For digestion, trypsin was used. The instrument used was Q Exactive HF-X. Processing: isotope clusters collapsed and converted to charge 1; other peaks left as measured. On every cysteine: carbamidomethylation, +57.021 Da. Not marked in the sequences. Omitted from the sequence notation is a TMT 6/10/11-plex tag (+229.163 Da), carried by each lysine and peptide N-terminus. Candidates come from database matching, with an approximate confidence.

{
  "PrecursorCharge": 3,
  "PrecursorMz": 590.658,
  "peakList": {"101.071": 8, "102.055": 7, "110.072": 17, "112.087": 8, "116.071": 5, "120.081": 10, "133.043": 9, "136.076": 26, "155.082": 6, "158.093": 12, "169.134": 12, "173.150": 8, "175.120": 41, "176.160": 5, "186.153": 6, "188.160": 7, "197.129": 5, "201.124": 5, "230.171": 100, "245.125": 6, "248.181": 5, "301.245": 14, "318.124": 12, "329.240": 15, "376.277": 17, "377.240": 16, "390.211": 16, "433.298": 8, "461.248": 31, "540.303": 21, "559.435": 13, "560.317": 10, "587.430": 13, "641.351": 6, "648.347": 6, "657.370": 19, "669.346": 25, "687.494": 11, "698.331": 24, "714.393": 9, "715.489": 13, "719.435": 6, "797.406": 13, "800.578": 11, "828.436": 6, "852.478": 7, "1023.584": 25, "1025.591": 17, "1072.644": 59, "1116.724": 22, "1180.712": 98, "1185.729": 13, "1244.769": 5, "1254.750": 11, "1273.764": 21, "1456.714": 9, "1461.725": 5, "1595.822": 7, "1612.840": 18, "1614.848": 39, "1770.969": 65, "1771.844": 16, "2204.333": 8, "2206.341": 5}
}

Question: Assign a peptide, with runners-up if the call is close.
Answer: {"KQLEDLSYCR": 0.99}

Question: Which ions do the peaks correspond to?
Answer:
* 101.071 = Imm-Q
* 102.055 = Imm-E
* 112.087 = Imm-R-17
* 133.043 = Imm-C(cam)
* 136.076 = Imm-Y
* 158.093 = y1-17
* 175.120 = y1
* 230.171 = whole tag
* 318.124 = y2-17
* 559.435 = a1
* 587.430 = b1
* 687.494 = a2
* 698.331 = y5
* 715.489 = b2
* 800.578 = a3
* 1072.644 = b5
* 1185.729 = b6
* 1254.750 = b7-18

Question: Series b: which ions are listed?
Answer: b1, b2, b5 and b6.

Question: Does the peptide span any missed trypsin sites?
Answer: The missed-cleavage count is 1, with no cut after K1.

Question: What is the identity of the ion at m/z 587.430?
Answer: m/z 587.430: b1, the first residue (K), charge 1+.

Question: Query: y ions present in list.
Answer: y1 and y5.